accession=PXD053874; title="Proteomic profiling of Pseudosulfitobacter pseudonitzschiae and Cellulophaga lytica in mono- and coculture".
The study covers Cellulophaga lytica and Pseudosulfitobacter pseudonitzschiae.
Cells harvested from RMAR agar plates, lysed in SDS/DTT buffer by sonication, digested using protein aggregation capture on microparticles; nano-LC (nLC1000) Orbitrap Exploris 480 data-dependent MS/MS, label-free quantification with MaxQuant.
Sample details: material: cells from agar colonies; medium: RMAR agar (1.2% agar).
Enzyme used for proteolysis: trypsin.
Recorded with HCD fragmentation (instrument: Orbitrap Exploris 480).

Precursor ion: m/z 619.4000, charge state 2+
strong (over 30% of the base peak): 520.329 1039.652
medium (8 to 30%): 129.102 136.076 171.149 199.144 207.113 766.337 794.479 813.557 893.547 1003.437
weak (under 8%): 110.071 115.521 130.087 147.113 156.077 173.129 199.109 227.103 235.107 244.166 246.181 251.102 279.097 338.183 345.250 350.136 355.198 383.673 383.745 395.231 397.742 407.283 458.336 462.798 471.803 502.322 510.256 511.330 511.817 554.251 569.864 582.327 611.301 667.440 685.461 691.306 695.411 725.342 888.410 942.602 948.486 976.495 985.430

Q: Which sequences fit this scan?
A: VVPEKNLLVVK (very high)

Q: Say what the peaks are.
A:
129.102	y1-H2O+
130.087	y1-NH3+
147.113	y1+
171.149	a2+
199.109	internal PE-CO
199.144	b2+
227.103	internal PE
246.181	y2+
345.250	y3+
355.198	internal PEK
407.283	y7++
458.336	y4+
462.798	y8-H2O++
471.803	y8++
511.330	y9-H2O++
511.817	y9-NH3++
520.329	y9++
569.864	y10++
582.327	internal PEKNL
685.461	y6+
695.411	internal PEKNLL
813.557	y7+
893.547	b8+
942.602	y8+
1039.652	y9+